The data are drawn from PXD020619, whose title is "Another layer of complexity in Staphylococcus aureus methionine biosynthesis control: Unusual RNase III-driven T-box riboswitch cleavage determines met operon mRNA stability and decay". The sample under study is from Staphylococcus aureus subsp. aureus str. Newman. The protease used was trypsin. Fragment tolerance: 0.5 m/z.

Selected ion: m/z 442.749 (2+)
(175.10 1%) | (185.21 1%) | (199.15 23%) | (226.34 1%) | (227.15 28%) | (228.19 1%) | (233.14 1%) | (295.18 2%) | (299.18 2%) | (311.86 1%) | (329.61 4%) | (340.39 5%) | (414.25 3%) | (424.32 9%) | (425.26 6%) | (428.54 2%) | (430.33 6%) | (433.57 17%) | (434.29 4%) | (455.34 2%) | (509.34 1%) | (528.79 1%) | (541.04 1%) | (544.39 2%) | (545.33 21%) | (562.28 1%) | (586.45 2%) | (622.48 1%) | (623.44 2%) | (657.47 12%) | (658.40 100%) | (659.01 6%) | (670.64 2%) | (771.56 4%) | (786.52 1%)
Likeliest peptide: LLLDMNR[+10.0083] (0.99)
Mods: a heavy SILAC label on R7 | Formula: C31[13C]6H67N7[15N]4O11S | Theoretical neutral mass: 883.4825 Da | Matched intensity: 75% | Cleavages seen: 6 of 6 | Protein's organism: Staphylococcus aureus | Neutral mass: 883.483 Da
Matched peaks:
- y1, 185.21
- y3, 430.33
- y4, 545.33
- y5, 658.40
- y6, 771.56
- b2, 227.15
- b3, 340.39
- b4, 455.34
- b5, 586.45
- a2, 199.15
- p-H2O 2+, 433.57